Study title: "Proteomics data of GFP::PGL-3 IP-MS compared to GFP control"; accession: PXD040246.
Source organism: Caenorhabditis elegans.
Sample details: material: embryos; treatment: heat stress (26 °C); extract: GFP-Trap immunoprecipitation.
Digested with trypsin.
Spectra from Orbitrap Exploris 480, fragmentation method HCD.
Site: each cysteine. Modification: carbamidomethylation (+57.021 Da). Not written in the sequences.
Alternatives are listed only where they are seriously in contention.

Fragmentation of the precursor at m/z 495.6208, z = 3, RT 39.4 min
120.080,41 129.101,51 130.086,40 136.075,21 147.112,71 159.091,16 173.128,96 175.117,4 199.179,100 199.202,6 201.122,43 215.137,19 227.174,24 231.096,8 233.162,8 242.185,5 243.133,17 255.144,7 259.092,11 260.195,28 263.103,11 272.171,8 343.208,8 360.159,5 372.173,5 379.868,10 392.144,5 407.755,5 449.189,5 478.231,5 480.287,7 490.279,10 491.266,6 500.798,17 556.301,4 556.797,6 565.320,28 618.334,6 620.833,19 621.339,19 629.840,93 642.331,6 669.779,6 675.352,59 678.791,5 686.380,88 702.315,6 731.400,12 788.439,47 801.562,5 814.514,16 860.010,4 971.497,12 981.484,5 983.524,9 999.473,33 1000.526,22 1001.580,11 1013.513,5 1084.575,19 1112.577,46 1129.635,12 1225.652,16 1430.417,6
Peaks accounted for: {"147.112": "y1", "260.195": "y2", "814.514": "y7", "407.755": "y7²⁺", "500.798": "y8²⁺", "1129.635": "y9", "565.320": "y9²⁺", "629.840": "y10²⁺", "686.380": "y11²⁺", "227.174": "b2", "1225.652": "b10", "129.101": "y1-H2O", "130.086": "y1-NH3", "242.185": "y2-H2O", "620.833": "y10-H2O²⁺", "199.179": "a2", "173.128": "internal TV-CO", "201.122": "internal TV", "215.137": "internal LE-CO", "231.096": "internal EE-CO", "243.133": "internal LE", "259.092": "internal EE", "372.173": "internal LEE", "159.091": "Imm-W", "621.339": "y10-H2O²⁺ iso1"}
Suggested sequence: ILEEWTRPTVIK - confident, 99%
Modified residues: none; Calculated monoisotopic mass: 1483.8399 Da; Backbone bonds with an ion: 7 of 11; Protein match: CRAL-TRIO domain-containing protein T23G5.2 (T23G5.2, Q03606); Protein's organism: Caenorhabditis elegans; Order not fixed by the main ion series: T6-V10